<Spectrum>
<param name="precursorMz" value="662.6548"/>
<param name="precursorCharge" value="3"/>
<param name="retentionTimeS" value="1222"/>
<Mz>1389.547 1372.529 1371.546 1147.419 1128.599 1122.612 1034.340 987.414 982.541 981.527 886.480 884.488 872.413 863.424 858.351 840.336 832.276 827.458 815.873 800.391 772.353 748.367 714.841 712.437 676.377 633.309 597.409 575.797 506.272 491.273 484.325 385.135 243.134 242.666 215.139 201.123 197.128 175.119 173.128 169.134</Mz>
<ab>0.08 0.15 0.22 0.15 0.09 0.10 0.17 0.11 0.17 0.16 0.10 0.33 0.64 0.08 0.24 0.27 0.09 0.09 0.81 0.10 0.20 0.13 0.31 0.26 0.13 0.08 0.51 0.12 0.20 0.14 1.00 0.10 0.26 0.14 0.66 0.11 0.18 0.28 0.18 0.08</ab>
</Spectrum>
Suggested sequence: ELLSDYDFPGDDLPVIR, carrying a sodium ion in place of a proton (+21.982 Da) at an undetermined site
Est. probability: 90%
Fragment assignments:
y(1) 175.119
y(4) 484.325
y(4)^2 242.666
y(5) 597.409
y(6) 712.437
y(7) 827.458
y(8) 884.488
y(9) 981.527
y(9)^2 491.273
y(10) 1128.599
y(11)^2 633.309
y(12)^2 714.841
y(13)^2 772.353
y(14)^2 815.873
y(15)^2 872.413
b(2) 243.134
b(7) 858.351
b(12) 1389.547
b(7)-H2O 840.336
b(8)-H2O 987.414
b(12)-H2O 1371.546
a(2) 215.139
int. PV-CO 169.134
int. LS-CO 173.128
int. PV 197.128
int. LS 201.123
int. PGDD 385.135

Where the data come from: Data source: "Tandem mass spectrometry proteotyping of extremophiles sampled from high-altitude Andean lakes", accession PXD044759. Cells grown in liquid culture; proteins loaded on SP3 beads, reduced, alkylated and trypsin-digested; peptides analysed by shotgun LC-MS/MS on a Q Exactive HF. The sample: organism: unclassified Chromatiaceae bacterium; strain: isolate SS13; material: cells. Proteolytic enzyme: trypsin. The mass spectrometer was Q Exactive HF.